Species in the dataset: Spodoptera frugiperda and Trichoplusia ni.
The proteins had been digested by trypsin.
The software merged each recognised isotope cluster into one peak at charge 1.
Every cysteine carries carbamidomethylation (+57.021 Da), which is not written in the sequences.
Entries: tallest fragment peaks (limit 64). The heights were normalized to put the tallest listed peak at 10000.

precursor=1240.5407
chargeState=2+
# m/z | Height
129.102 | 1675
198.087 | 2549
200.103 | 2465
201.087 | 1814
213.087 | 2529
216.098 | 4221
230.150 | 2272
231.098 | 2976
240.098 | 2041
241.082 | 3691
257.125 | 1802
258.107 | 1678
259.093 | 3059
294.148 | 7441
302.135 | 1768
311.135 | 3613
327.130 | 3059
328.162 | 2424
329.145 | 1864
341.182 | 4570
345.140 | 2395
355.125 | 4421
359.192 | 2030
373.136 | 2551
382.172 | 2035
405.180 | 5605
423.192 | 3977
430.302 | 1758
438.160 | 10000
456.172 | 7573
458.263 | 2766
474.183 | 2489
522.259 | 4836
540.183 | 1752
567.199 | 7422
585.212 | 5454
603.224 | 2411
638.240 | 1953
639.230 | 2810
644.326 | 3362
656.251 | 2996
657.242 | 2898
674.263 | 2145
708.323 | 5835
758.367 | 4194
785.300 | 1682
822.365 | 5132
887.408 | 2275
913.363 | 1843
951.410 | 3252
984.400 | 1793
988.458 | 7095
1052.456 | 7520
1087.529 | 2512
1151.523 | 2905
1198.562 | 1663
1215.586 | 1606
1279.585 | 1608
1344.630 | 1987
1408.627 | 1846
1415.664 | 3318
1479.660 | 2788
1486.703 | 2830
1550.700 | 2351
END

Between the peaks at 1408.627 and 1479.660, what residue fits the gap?
It works out to 71.033, which fits alanine (A) (residue mass 71.037).

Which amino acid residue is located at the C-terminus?
Lysine (K)

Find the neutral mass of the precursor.
2479.067 Da, which is the difference m/z − 1.00728 multiplied by 2.

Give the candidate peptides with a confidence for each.
EENTEAQQAAEQVTENGEVEM(+15.99)K
Certainty: 99%
Close rivals: none found

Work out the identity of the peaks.
129.102 y1-18, 198.087 NT-18 internal, 200.103 AQ internal, 201.087 EA internal, 216.098 NT internal, 230.150 y2-64, 231.098 a2, 240.098 EQ-18 internal, 241.082 b2-18, 257.125 QQ internal, 258.107 EQ internal, 259.093 b2, 294.148 y2, 302.135 TEA internal, 311.135 EAQ-18 internal, 328.162 AQQ internal, 329.145 EAQ internal, 345.140 a3, 355.125 b3-18, 359.192 y3-64, 373.136 b3, 405.180 y3-18, 423.192 y3, 456.172 b4-18, 458.263 y4-64, 474.183 b4, 522.259 y4, 585.212 b5-18, 603.224 b5, 644.326 y6-64, 656.251 b6-18, 657.242 b6-17, 674.263 b6, 708.323 y6, 758.367 y7-64, 785.300 b7-17, 822.365 y7, 887.408 y8-64, 951.410 y8, 988.458 y9-64, 1052.456 y9, 1087.529 y10-64, 1151.523 y10, 1215.586 y11-64, 1279.585 y11, 1344.630 y12-64, 1408.627 y12, 1415.664 y13-64, 1479.660 y13, 1486.703 y14-64, 1550.700 y14

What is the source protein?
BAG domain-containing protein Samui isoform X2 (LOC118264804, A0A9R0CY41, Spodoptera frugiperda), residues 483 to 504; the same sequence is also encoded elsewhere (other genes: 1).

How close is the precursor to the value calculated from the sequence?
Using the theoretical m/z of 1240.5401, one obtains an error of +0.5 ppm.

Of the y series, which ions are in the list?
y2, y3, y4, y6, y7, y8, y9, y10, y11, y12, y13 and y14.